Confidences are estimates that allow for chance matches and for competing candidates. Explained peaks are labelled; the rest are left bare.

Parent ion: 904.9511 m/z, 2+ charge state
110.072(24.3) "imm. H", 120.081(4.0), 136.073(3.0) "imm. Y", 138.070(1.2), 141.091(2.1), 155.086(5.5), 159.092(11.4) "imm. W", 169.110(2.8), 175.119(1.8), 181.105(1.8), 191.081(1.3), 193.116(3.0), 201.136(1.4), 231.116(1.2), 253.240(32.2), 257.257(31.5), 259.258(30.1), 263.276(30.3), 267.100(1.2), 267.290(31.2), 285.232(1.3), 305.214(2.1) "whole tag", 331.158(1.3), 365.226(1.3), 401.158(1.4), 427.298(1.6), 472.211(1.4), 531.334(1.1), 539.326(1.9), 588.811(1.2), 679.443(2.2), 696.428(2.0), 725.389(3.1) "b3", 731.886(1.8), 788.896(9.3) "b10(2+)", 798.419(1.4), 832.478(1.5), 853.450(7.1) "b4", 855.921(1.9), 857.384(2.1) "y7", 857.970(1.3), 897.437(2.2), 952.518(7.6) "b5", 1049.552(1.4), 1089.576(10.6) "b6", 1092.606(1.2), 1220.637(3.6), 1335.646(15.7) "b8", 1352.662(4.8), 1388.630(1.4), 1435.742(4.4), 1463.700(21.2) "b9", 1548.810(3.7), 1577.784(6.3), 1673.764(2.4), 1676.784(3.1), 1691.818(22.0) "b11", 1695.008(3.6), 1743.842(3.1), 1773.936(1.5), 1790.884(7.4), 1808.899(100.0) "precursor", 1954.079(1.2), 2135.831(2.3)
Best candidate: [TMTpro]-AYWQVHMDQLDV - 99%
Modified residues: a TMTpro tag on the N-terminus
Elemental formula: C76[13C]7H122N18[15N]2O23S
Mass error: -0.6 ppm
Matched intensity: 48%
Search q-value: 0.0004
Source protein: Cathepsin D (Ctsd, G3I4W7)
Protein positions: 264-275

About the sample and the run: Species of origin: Cricetulus griseus. Conditions of this sample: run type: fraction series; strain: CHO-K1 GS; material: cells; extract: tryptic peptides, high pH reversed-phase fraction; fraction: fraction 3. Proteolytic enzyme: trypsin. The spectra were recorded on timsTOF Pro.